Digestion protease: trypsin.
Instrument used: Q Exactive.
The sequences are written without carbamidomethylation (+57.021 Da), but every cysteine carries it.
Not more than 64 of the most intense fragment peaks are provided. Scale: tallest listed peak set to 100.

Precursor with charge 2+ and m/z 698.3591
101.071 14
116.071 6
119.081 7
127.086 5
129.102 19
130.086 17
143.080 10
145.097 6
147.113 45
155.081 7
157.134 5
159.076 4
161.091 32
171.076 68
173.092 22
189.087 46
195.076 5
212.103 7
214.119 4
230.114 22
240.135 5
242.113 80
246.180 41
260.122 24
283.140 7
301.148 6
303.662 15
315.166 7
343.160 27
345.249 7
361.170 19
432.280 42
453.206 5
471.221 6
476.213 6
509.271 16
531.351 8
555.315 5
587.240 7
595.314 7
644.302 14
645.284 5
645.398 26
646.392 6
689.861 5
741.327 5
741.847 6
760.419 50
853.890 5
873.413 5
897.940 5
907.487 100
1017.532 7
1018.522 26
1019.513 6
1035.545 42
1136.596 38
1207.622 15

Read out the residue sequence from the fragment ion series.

Precursor m/z 698.3591, charge 2+, neutral mass 1394.704 Da.

From the C-terminus, the y series, with water plus one proton (19.018) as its origin:
y1 147.113: +128.095 = K
y2 246.180: +99.067 = V
y3 345.249: +99.069 = V
y4 432.280: +87.031 = S
y5 531.351: +99.071 = V
y6 645.398: +114.047 = N
y7 760.419: +115.021 = D
y8 907.487: +147.068 = F
y9 1035.545: +128.058 = Q
y10 1136.596: +101.051 = T
y11 1207.622: +71.026 = A
Difference between MH+ and the last y ion: 188.09 = possibly S + T

The b series goes from the N-terminus, and its starting value is a proton (1.007):
b2 189.087: +188.080 = possibly G + M, or S + T
b3 260.122: +71.035 = A
b4 361.170: +101.048 = T

Partial sequence: [188.080 Da]ATQFDNVSVVK.

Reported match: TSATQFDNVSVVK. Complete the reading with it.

- TS: calculated 188.080, observed 188.080
Its calculated mass is 1394.704 Da, and the precursor gives 1394.704.

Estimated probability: 0.99
Labelled peaks: 101.07 = Q immonium, 129.10 = y1-H2O, 130.09 = y1-NH3, 145.10 = int(AT-CO), 147.11 = y1, 155.08 = int(AT-H2O), 159.08 = int(SA), 161.09 = a2, 171.08 = b2-H2O, 173.09 = int(AT), 189.09 = b2, 212.10 = int(TQ-H2O), 214.12 = int(NV), 230.11 = int(TQ), 242.11 = b3-H2O, 246.18 = y2, 260.12 = b3, 283.14 = int(ATQ-H2O), 301.15 = int(ATQ), 343.16 = b4-H2O, 345.25 = y3, 361.17 = b4, 432.28 = y4, 471.22 = b5-H2O, 476.21 = int(FDNV), 509.27 = y9-H2O²⁺, 531.35 = y5, 595.31 = y11-H2O²⁺, 645.40 = y6, 760.42 = y7, 907.49 = y8, 1017.53 = y9-H2O, 1018.52 = y9-NH3, 1035.55 = y9, 1136.60 = y10, 1207.62 = y11